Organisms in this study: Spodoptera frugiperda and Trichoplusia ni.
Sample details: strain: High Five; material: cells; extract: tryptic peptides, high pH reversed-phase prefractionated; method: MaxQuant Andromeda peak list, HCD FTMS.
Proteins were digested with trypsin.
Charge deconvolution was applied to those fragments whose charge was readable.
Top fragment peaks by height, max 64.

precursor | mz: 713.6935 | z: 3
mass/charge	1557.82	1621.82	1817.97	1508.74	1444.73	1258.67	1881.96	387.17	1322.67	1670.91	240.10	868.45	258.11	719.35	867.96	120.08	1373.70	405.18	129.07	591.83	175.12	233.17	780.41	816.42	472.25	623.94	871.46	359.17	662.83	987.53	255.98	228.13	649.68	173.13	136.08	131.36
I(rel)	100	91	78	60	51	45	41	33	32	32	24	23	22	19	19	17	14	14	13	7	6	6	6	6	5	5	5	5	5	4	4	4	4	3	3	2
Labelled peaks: 175.12 is y1 +R | 1322.67 is y12 | 719.35 is y13^2+ +D | 1508.74 is y14 +A | 1621.82 is y15 +L | 867.96 is y16^2+ +I | 1881.96 is y17 +F | 258.11 is b2 +EQ | 405.18 is b3 +F | 1258.67 is y12-64 | 1373.70 is y13-64 | 1444.73 is y14-64 | 1557.82 is y15-64 | 1670.91 is y16-64 | 1817.97 is y17-64 | 240.10 is b2-18 | 387.17 is b3-18 | 120.08 is immonium F | 868.45 is y16^2+ isotope
Putative peptide: EQFILADGVSQSM[Oxidation]AAFRPR
How sure: fairly high, 90%
Other possibilities: none
PTMs: oxidation on M13 | Precursor mass error: +0.4 ppm | Bonds covered: 7 of 18 | Precursor neutral mass: 2138.059 Da